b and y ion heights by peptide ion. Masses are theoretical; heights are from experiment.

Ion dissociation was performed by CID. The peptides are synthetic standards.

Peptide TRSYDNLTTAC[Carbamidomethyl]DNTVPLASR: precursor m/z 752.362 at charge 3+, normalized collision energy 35
258.16 1 b2
262.15 3 y2
272.17 3 y5²⁺
312.14 1 b5²⁺
321.70 1 y6²⁺
333.19 4 y3
345.19 1 b3
369.16 1 b6²⁺
372.22 1 y7²⁺
429.25 1 y8²⁺
446.27 1 y4
476.23 1 b8²⁺
508.25 2 b4
526.75 2 b9²⁺
543.32 100 y5
562.27 4 b10²⁺
566.77 4 y10²⁺
602.29 2 y11²⁺
623.28 3 b5
642.29 19 b11²⁺
642.39 19 y6
652.82 11 y12²⁺
699.80 8 b12²⁺
703.34 5 y13²⁺
737.32 2 b6
743.44 7 y7
756.82 1 b13²⁺
807.35 19 b14²⁺
816.90 1 y15²⁺
850.41 9 b7
856.88 59 b15²⁺
857.48 59 y8
874.42 1 y16²⁺
905.41 1 b16²⁺
951.45 5 b8
961.95 4 b17²⁺
972.51 7 y9
997.47 9 b18²⁺
999.47 2 y18²⁺
1040.98 2 b19²⁺
1052.50 4 b9
1077.52 1 y19²⁺
1123.54 6 b10
1132.54 6 y10
1203.58 2 y11
1283.57 1 b11
1304.63 1 y12
1398.60 1 b12
1405.67 1 y13
1512.64 1 b13
1613.69 1 b14
1712.75 1 b15

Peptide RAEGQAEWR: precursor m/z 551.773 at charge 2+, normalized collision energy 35
175.12 8 y1
228.15 3 b2
271.64 1 b5²⁺
281.14 1 y4²⁺
307.16 1 b6²⁺
345.17 1 y5²⁺
357.19 16 b3
361.20 68 y2
371.68 1 b7²⁺
414.21 2 b4
438.20 1 y7²⁺
464.72 3 b8²⁺
490.24 2 y3
542.27 25 b5
561.28 4 y4
613.31 12 b6
689.34 1 y5
742.35 100 b7
746.36 30 y6
875.40 9 y7
928.43 21 b8
946.44 19 y8

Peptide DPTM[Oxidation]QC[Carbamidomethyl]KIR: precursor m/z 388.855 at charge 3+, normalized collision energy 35
175.12 2 y1
208.65 2 y3²⁺
213.09 38 b2
288.20 7 y2
288.67 7 y4²⁺
314.13 4 b3
352.70 7 y5²⁺
416.30 1 y3
426.21 28 y6²⁺
439.18 2 b7²⁺
476.74 100 y7²⁺
495.72 1 b8²⁺
525.27 10 y8²⁺
576.33 1 y4
589.23 1 b5
704.39 1 y5
749.26 1 b6
851.42 1 y6
877.35 1 b7
990.44 1 b8

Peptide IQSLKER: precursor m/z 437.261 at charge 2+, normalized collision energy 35
175.12 7 y1
242.15 20 b2
273.17 2 y4²⁺
285.68 1 b5²⁺
304.16 4 y2
316.69 8 y5²⁺
329.18 4 b3
380.72 18 y6²⁺
432.26 5 y3
442.27 1 b4
545.34 9 y4
570.36 1 b5
632.37 100 y5
699.40 5 b6
760.43 5 y6

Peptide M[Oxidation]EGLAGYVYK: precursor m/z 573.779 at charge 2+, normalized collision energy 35
277.09 23 b2
310.18 24 y2
315.17 1 y5²⁺
334.11 26 b3
407.23 1 y7²⁺
409.24 20 y3
447.19 30 b4
500.26 7 y9²⁺
518.23 18 b5
629.33 64 y5
700.37 100 y6
738.31 7 b7
813.45 20 y7
837.38 11 b8
870.47 81 y8
999.51 8 y9
1000.44 11 b9

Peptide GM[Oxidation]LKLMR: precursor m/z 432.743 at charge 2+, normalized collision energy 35
175.12 31 y1
205.06 43 b2
274.17 7 y4²⁺
280.17 1 b5²⁺
306.16 27 y2
318.15 18 b3
330.71 30 y5²⁺
404.23 47 y6²⁺
419.24 90 y3
446.24 5 b4
547.34 83 y4
559.33 10 b5
660.42 100 y5
690.37 20 b6

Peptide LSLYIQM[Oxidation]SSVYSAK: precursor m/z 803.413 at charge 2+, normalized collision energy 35
305.18 15 y3
314.21 4 b3
468.25 35 y4
477.27 20 b4
508.74 5 y9²⁺
565.28 5 y10²⁺
567.31 11 y5
590.35 17 b5
646.81 31 y11²⁺
654.35 15 y6
703.36 49 y12²⁺
718.41 8 b6
741.38 36 y7
746.87 9 y13²⁺
865.45 10 b7
888.41 39 y8
952.48 9 b8
1016.47 100 y9
1039.51 3 b9
1129.56 67 y10
1138.58 12 b10
1292.62 30 y11
1301.64 16 b11
1388.68 4 b12
1405.70 4 y12
1459.71 5 b13
1492.74 1 y13

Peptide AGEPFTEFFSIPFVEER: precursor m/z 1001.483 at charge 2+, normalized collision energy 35
304.16 3 y2
355.16 2 b4
433.20 7 y3
502.23 4 b5
532.27 4 y4
562.29 1 y9²⁺
603.28 3 b6
679.34 5 y5
700.35 3 y11²⁺
732.32 30 b7
776.39 100 y6
824.41 6 y13²⁺
872.93 19 y14²⁺
879.39 16 b8
889.48 28 y7
937.45 24 y15²⁺
965.96 14 y16²⁺
976.51 21 y8
1026.46 10 b9
1113.49 13 b10
1123.58 20 y9
1226.57 21 b11
1270.65 17 y10
1323.63 1 b12
1399.69 2 y11
1470.69 1 b13
1500.74 5 y12
1569.76 1 b14
1647.81 1 y13
1744.86 1 y14

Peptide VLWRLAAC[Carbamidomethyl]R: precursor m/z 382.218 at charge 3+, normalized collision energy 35
168.08 1 y2²⁺
175.12 1 y1
203.60 1 y3²⁺
213.16 19 b2
239.12 1 y4²⁺
278.17 1 b4²⁺
295.66 1 y5²⁺
335.15 2 y2
370.23 5 b6²⁺
373.71 3 y6²⁺
399.24 1 b3
405.75 1 b7²⁺
406.19 5 y3
466.75 100 y7²⁺
477.22 1 y4
523.29 12 y8²⁺
555.34 1 b4
590.31 1 y5
668.42 1 b5
739.46 1 b6
746.41 1 y6